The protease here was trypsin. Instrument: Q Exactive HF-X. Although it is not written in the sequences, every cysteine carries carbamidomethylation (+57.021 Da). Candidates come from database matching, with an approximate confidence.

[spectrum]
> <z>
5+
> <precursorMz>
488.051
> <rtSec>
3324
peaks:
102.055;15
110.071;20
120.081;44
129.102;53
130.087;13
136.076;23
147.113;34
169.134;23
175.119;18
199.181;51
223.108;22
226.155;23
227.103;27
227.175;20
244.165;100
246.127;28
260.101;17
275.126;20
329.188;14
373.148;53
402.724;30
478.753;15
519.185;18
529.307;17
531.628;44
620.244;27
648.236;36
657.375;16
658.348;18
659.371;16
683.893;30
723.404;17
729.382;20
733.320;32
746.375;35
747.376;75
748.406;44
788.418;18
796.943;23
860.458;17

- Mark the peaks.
    147.113 y1 +K
  244.165 y2 +P
  529.307 y4 +ER
  658.348 y5 +E
  729.382 y6 +A
  683.893 y12^2
  748.406 y13^2 +E
  796.943 y14^2 +P
  531.628 y14^3
  275.126 b2 +HH
  519.185 b4 +ED
  260.101 b4^2
  648.236 b5 +E
  373.148 b6^2 +P
  129.102 y1-18
  130.087 y1-17
  226.155 y2-18
  788.418 y14-17^2
  620.244 a5
  227.103 internal EP
  102.055 imm E
  110.071 imm H

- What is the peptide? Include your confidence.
  HHEDEPVPEIRPISAAEERPK
Match probability: 0.99
Other possibilities: -

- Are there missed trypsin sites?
  Zero missed sites.

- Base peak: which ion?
  m/z 244.165, ion y2, the last 2 residues (PK), charge 1+.

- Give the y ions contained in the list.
  y1, y2, y4, y5, y6, y12, y13 and y14.